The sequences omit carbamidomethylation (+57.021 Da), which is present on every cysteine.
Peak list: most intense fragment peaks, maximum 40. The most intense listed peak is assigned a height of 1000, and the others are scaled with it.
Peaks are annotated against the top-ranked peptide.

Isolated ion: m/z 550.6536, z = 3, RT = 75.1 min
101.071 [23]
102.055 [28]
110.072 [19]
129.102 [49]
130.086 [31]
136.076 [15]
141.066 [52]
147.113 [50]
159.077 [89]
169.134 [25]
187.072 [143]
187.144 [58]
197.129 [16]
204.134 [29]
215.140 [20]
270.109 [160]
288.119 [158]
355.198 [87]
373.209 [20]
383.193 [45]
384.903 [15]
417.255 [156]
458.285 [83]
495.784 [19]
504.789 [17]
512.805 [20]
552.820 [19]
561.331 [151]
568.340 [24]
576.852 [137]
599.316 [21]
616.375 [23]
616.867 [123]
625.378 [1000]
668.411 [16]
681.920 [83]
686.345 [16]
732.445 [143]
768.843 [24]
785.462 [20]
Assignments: y(1) +K 147.113; y(10)++ 576.852; y(11)++ +P 625.378; y(12)++ +L 681.920; y(13)++ +T 732.445; b(2) +GE 187.072; b(3) +T 288.119; y(1)-H2O 129.102; y(1)-NH3 130.086; y(10)-NH3++ 568.340; y(11)-NH3++ 616.867; b(3)-H2O 270.109; b(4)-H2O 383.193; a(2) 159.077; int(PV-CO) 169.134; int(TL-CO) 187.144; int(PV) 197.129; int(TL) 215.140; immonium E 102.055
Plausible peptides:
1. GETLPPVGVNRNRIK: 0.90
Mods: none
Error: +1.0 ppm
Matched intensity: 74%
Residues the ladder does not order: G1-E2, P6-I14

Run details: The sample derives from Homo sapiens. Recorded for this sample: method: Q Exactive, LC-MS/MS. The digestion used trypsin. The fragments were produced by HCD.